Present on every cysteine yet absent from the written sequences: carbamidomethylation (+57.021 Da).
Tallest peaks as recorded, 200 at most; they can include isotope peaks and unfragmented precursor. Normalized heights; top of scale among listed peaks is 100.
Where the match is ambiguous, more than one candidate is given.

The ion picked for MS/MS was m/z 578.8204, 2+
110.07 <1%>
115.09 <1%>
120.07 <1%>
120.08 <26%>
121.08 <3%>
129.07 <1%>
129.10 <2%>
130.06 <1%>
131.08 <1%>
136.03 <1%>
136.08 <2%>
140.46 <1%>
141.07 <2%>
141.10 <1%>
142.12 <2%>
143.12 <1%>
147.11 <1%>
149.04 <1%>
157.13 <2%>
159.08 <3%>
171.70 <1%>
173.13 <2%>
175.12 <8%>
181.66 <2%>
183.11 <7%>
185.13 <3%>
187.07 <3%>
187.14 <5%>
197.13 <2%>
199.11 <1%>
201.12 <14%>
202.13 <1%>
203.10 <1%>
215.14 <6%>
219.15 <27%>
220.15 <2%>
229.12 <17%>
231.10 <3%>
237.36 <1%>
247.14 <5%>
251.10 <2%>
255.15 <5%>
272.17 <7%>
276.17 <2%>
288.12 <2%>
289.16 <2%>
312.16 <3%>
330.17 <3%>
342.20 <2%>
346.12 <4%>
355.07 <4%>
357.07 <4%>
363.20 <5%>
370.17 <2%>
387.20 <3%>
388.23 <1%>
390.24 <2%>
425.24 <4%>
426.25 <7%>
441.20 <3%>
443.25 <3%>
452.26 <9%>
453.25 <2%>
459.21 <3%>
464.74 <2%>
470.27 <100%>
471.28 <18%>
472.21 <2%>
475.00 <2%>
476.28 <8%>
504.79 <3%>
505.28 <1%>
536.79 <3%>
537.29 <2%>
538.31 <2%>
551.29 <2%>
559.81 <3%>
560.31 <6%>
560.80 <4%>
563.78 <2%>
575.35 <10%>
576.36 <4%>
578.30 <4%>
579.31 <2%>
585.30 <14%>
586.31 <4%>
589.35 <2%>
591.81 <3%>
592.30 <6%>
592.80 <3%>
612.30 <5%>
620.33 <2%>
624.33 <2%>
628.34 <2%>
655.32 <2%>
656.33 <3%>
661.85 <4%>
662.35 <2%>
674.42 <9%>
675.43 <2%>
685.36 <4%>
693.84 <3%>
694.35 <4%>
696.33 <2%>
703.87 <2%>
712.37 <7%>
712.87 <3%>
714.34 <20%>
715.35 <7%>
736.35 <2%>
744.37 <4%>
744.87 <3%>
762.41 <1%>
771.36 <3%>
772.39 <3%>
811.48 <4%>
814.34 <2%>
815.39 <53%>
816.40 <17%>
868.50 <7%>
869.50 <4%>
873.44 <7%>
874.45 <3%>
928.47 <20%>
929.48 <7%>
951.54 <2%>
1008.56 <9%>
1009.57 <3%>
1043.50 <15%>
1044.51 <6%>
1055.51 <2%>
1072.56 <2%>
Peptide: LAVTSGGAIPDR (85%) / something else (15%)
PTMs: none
Formula: C49H85N15O17
Theoretical neutral mass: 1155.6248 Da
Explained intensity: 5%
Backbone bonds with an ion: 7 of 11
Protein: Probable ATP-dependent helicase Lhr (Large helicase-related protein) (lhr, P96901)
Observed mass: 1155.626 Da
Order not fixed by the main ion series: L1-A2, G7-I9, P10-D11
Fragment assignments:
157.13 → a2
175.12 → y1
185.13 → b2
387.20 → y3
628.34 → y6
685.36 → y7
772.39 → y8
873.44 → y9
874.45 → y9 isotope
Another precursor seems to contribute: LDITEDPTPR, charge 2, m/z 578.80; its peaks: b2 229.12, y2 272.17, b3 342.20, b4 443.25, y4 470.27, y5 585.30, y6 714.34, y7 815.39, y8 928.47, y9 1043.50

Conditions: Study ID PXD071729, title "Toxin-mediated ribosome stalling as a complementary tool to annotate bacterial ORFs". The sample derives from Mycobacterium tuberculosis H37Rv. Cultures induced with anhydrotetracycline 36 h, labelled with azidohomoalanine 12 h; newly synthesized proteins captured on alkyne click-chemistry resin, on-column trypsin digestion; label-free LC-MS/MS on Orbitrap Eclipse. Proteolytic enzyme: trypsin. Instrument | Orbitrap Eclipse.